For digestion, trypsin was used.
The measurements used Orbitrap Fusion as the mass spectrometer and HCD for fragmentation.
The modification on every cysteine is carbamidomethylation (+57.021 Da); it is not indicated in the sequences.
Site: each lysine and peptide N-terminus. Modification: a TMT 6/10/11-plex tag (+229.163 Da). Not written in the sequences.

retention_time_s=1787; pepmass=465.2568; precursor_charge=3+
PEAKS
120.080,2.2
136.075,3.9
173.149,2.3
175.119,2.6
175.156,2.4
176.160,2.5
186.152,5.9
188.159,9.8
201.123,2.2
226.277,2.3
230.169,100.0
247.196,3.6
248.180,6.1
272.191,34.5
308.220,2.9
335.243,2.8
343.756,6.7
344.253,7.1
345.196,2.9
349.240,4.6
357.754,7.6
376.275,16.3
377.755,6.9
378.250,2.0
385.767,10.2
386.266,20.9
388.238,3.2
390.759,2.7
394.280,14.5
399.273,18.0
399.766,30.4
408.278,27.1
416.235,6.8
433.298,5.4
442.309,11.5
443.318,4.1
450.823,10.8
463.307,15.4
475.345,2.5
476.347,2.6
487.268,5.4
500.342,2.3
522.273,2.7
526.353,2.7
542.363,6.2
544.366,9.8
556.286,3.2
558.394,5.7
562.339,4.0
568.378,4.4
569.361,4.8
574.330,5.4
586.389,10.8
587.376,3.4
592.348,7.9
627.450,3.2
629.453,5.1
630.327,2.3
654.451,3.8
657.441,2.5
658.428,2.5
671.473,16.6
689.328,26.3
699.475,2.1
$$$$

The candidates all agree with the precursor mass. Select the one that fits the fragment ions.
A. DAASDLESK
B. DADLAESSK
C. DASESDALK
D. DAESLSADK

A fits best. Matched b and y ions per candidate: 7 for A, 4 for B, 3 for C and 4 for D.

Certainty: firm
Assigned peaks:
ion	m/z
intact tag	230.169
b5+	689.328
y1+	376.275
y2+	463.307
y3+	592.348
b2+	416.235
b3+	487.268
b4-H2O+	556.286
a2+	388.238
b1+	345.196